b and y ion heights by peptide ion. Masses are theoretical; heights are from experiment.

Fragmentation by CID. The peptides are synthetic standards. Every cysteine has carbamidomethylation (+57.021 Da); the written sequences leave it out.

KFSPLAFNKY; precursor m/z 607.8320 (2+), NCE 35
182.081 7 y1
276.171 49 b2
310.176 30 y2
363.203 67 b3
396.226 2 b7(2+)
424.219 42 y3
426.734 14 y7(2+)
453.248 5 b8(2+)
460.255 21 b4
470.250 2 y8(2+)
517.295 12 b9(2+)
543.785 7 y9(2+)
571.287 53 y4
573.340 44 b5
642.325 35 y5
644.377 88 b6
755.409 7 y6
791.445 70 b7
852.461 95 y7
905.488 58 b8
939.493 100 y8
1033.583 35 b9
1086.562 91 y9

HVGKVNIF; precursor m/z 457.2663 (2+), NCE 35
166.086 31 y1
237.135 61 b2
279.170 12 y2
294.156 2 b3
318.185 7 b6(2+)
339.203 3 y6(2+)
374.727 90 b7(2+)
393.213 6 y3
422.251 7 b4
492.282 1 y4
521.319 5 b5
620.377 2 y5
635.362 14 b6
677.398 100 y6
748.446 12 b7
776.466 25 y7

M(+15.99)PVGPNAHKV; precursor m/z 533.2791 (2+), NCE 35
245.095 18 b2
246.181 17 y2
333.190 3 y6(2+)
344.164 27 b3
361.701 4 y7(2+)
383.240 10 y3
401.185 12 b4
410.692 2 b8(2+)
411.235 37 y8(2+)
454.277 4 y4
459.761 11 y9(2+)
474.740 100 b9(2+)
612.281 2 b6
665.373 16 y6
683.318 5 b7
722.394 65 y7
820.377 24 b8
821.463 26 y8
918.516 6 y9

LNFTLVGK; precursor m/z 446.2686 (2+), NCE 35
147.113 2 y1
204.134 15 y2
228.134 37 b2
303.203 9 y3
332.705 3 y6(2+)
375.203 10 b3
389.727 12 y7(2+)
416.287 13 y4
476.250 2 b4
517.334 24 y5
589.334 2 b5
664.403 100 y6
688.403 4 b6
778.446 16 y7

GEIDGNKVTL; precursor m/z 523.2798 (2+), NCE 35
187.071 10 b2
233.150 61 y2
300.155 8 b3
316.192 2 y6(2+)
332.218 4 y3
407.209 6 b8(2+)
415.182 9 b4
430.248 30 y8(2+)
457.733 48 b9(2+)
460.313 6 y4
472.204 5 b5
574.356 3 y5
586.247 3 b6
631.377 16 y6
714.342 15 b7
746.404 29 y7
813.410 100 b8
859.488 11 y8
914.458 32 b9